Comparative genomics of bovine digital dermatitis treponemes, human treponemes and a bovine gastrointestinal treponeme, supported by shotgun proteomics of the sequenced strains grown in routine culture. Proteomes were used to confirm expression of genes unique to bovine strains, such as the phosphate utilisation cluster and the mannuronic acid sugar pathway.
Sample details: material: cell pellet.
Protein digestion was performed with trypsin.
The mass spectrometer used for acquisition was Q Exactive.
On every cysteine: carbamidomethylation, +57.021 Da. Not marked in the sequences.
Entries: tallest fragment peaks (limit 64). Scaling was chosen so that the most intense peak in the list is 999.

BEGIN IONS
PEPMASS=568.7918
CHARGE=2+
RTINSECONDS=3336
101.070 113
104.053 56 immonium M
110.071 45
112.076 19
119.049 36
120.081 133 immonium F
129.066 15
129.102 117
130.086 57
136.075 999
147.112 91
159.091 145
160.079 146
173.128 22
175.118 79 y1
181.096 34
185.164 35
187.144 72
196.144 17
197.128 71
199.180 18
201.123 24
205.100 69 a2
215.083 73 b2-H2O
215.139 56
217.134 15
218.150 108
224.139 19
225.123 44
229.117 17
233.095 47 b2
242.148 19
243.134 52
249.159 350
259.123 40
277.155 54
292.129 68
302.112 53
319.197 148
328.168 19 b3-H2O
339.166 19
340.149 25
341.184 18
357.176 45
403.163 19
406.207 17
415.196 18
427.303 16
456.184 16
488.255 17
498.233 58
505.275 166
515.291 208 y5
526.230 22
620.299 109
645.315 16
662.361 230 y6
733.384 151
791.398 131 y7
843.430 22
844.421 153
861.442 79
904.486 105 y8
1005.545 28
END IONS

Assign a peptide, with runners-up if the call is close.
MTLEFPSGVR
Estimated confidence: 99%
Further peaks fit a co-eluting peptide: LYQLDWTAK, 2+, precursor 569.30. Ions: y1 147.112, y2 218.150, b2 277.155, y3 319.197, y4 505.275, y5 620.299, y6 733.384, y7 861.442